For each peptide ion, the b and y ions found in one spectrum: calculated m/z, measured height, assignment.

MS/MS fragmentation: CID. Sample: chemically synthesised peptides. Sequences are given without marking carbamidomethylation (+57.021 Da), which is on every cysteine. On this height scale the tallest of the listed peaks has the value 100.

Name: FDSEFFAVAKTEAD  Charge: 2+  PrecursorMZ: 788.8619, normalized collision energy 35
263.1026 / 3 = b2
334.1245 / 3 = y3
350.1347 / 3 = b3
367.1900 / 2 = y7++
402.7085 / 2 = y8++
435.1722 / 4 = y4
476.2427 / 3 = y9++
479.1772 / 7 = b4
563.2672 / 36 = y5
571.7795 / 8 = b10++
614.2982 / 5 = y11++
622.3033 / 9 = b11++
626.2457 / 10 = b5
634.3043 / 72 = y6
657.8143 / 11 = y12++
686.8246 / 23 = b12++
715.3277 / 8 = y13++
722.3432 / 100 = b13++
733.3727 / 48 = y7
773.3141 / 23 = b6
804.4098 / 27 = y8
844.3512 / 16 = b7
943.4196 / 34 = b8
951.4782 / 31 = y9
1014.4567 / 27 = b9
1098.5466 / 14 = y10
1142.5516 / 9 = b10
1227.5892 / 2 = y11
1243.5994 / 6 = b11
1314.6212 / 5 = y12
1372.6420 / 16 = b12

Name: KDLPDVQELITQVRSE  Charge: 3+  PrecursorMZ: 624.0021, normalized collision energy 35
235.0925 / 10 = y2
357.2133 / 5 = b3
360.1878 / 7 = y6++
391.1936 / 26 = y3
398.7136 / 1 = b7++
416.7298 / 3 = y7++
454.2660 / 1 = b4
463.2349 / 5 = b8++
473.2718 / 2 = y8++
490.2620 / 54 = y4
519.7769 / 17 = b9++
537.7931 / 1 = y9++
569.2930 / 5 = b5
576.3190 / 29 = b10++
601.8224 / 7 = y10++
618.3206 / 5 = y5
668.3614 / 6 = b6
690.8721 / 32 = b12++
719.3682 / 39 = y6
740.4063 / 44 = b13++
757.3965 / 1 = y13++
796.4199 / 4 = b7
818.4568 / 100 = b14++
832.4523 / 11 = y7
861.9729 / 19 = b15++
871.4520 / 1 = y15++
925.4625 / 6 = b8
945.5364 / 1 = y8
1038.5466 / 8 = b9
1151.6306 / 6 = b10

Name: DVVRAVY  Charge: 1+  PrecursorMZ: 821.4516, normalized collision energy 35
281.1496 / 2 = y2
314.1711 / 2 = b3
470.2722 / 22 = b4
508.2878 / 5 = y4
541.3093 / 19 = b5
607.3562 / 5 = y5
640.3777 / 55 = b6
706.4246 / 100 = y6

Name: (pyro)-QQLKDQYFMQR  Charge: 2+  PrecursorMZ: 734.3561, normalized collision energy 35
240.0979 / 3 = b2
303.1775 / 7 = y2
353.1819 / 6 = b3
434.2180 / 23 = y3
481.2769 / 3 = b4
517.7507 / 1 = b8++
558.2687 / 29 = y8++
581.2864 / 40 = y4
596.3038 / 36 = b5
614.8108 / 29 = y9++
647.3002 / 2 = b10++
724.3624 / 15 = b6
744.3497 / 33 = y5
872.4083 / 58 = y6
887.4258 / 6 = b7
987.4353 / 100 = y7
1034.4941 / 6 = b8
1115.5303 / 12 = y8
1165.5347 / 3 = b9
1228.6143 / 2 = y9
1293.5933 / 4 = b10

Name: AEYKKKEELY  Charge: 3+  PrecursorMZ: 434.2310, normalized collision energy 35
182.0812 / 14 = y1
201.0870 / 5 = b2
364.1503 / 1 = b3
469.2713 / 1 = y7++
503.7638 / 3 = b8++
550.8030 / 23 = y8++
560.3058 / 100 = b9++
615.3243 / 5 = y9++

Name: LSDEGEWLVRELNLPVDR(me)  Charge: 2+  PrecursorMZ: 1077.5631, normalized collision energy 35
500.2827 / 7 = y4
612.8566 / 2 = y10++
613.3668 / 5 = y5
669.3986 / 2 = y11++
727.4097 / 3 = y6
762.4383 / 25 = y12++
817.3363 / 2 = b7
826.9596 / 3 = y13++
840.4938 / 8 = y7
855.4703 / 40 = y14++
919.9916 / 100 = y15++
930.4203 / 1 = b8
969.5364 / 11 = y8
977.5051 / 12 = y16++
983.4995 / 1 = b17++
1029.4888 / 3 = b9
1185.5898 / 5 = b10
1314.6324 / 6 = b11
1427.7166 / 2 = b12
1541.7594 / 8 = b13
1654.8435 / 14 = b14
1850.9647 / 2 = b16
1965.9916 / 32 = b17

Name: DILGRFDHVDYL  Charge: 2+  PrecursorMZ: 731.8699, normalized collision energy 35
295.1652 / 3 = y2
410.1922 / 1 = y3
477.7432 / 17 = b8++
509.2606 / 2 = y4
527.2775 / 18 = b9++
555.3250 / 2 = b5
561.2723 / 2 = y9++
584.7909 / 100 = b10++
617.8144 / 6 = y10++
646.3195 / 6 = y5
666.3226 / 71 = b11++
674.3564 / 15 = y11++
702.3933 / 3 = b6
817.4203 / 12 = b7
908.4149 / 1 = y7
954.4792 / 15 = b8
1053.5476 / 12 = b9
1121.5375 / 4 = y9
1168.5746 / 5 = b10
1234.6215 / 2 = y10

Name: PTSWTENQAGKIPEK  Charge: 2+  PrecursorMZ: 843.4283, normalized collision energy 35
286.1397 / 2 = b3
371.7265 / 3 = y7++
373.2082 / 31 = y3
435.7558 / 5 = y8++
472.2191 / 2 = b4
486.2922 / 17 = y4
557.2986 / 3 = y10++
573.2667 / 3 = b5
600.7858 / 4 = b11++
607.8224 / 5 = y11++
614.3872 / 4 = y5
657.3279 / 3 = b12++
671.4086 / 14 = y6
700.8621 / 4 = y12++
702.3093 / 3 = b6
705.8542 / 2 = b13++
742.4457 / 8 = y7
744.3781 / 40 = y13++
770.3755 / 6 = b14++
794.9019 / 100 = y14++
816.3522 / 17 = b7
870.5043 / 2 = y8
944.4108 / 9 = b8
984.5472 / 7 = y9
1015.4479 / 1 = b9
1072.4694 / 26 = b10
1113.5898 / 4 = y10
1200.5643 / 38 = b11
1214.6376 / 5 = y11
1313.6484 / 40 = b12
1410.7012 / 2 = b13
1539.7438 / 1 = b14

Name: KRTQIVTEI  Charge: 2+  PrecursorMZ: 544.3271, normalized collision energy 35
261.1445 / 5 = y2
285.2033 / 3 = b2
314.2005 / 1 = b5++
362.1922 / 13 = y3
363.7347 / 8 = b6++
414.2585 / 9 = b7++
461.2606 / 14 = y4
478.7798 / 100 = b8++
514.3096 / 6 = b4
627.3937 / 24 = b5
726.4621 / 78 = b6
827.5098 / 18 = b7
956.5524 / 5 = b8
959.5520 / 2 = y8

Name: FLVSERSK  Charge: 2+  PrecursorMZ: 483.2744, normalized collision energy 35
234.1448 / 8 = y2
261.1598 / 45 = b2
353.1981 / 32 = y6++
360.2282 / 7 = b3
390.2459 / 9 = y3
409.7402 / 14 = y7++
447.2602 / 1 = b4
519.2885 / 8 = y4
576.3028 / 2 = b5
606.3206 / 60 = y5
705.3890 / 100 = y6
732.4039 / 3 = b6
818.4730 / 3 = y7
819.4359 / 4 = b7